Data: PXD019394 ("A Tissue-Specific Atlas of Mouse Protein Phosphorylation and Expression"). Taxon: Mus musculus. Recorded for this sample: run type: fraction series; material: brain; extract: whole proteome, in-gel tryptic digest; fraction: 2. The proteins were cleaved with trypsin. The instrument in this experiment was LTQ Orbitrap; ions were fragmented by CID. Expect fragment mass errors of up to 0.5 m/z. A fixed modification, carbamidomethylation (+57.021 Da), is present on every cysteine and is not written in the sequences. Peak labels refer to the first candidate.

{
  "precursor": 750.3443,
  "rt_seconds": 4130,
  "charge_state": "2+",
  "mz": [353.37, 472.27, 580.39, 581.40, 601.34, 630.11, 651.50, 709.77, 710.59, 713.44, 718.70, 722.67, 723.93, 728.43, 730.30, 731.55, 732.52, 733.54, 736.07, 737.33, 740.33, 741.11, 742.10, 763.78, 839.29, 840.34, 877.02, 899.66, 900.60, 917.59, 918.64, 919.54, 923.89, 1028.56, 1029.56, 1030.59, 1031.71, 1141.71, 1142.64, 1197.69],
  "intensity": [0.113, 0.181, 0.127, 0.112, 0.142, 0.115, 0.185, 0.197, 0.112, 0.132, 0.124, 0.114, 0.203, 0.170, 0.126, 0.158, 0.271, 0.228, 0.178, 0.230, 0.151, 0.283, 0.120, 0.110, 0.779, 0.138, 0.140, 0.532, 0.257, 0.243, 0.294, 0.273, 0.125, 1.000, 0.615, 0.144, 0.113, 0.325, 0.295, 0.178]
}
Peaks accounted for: 651.50 y5 | 899.66 y7 +FT | 1028.56 y8 +E | 1141.71 y9 +I | 472.27 b5 | 601.34 b6 +E | 900.60 y7 isotope | 1029.56 y8 isotope | 1142.64 y9 isotope
Match: DN(deam)GAIEFTFDLEK
ID confidence: 50%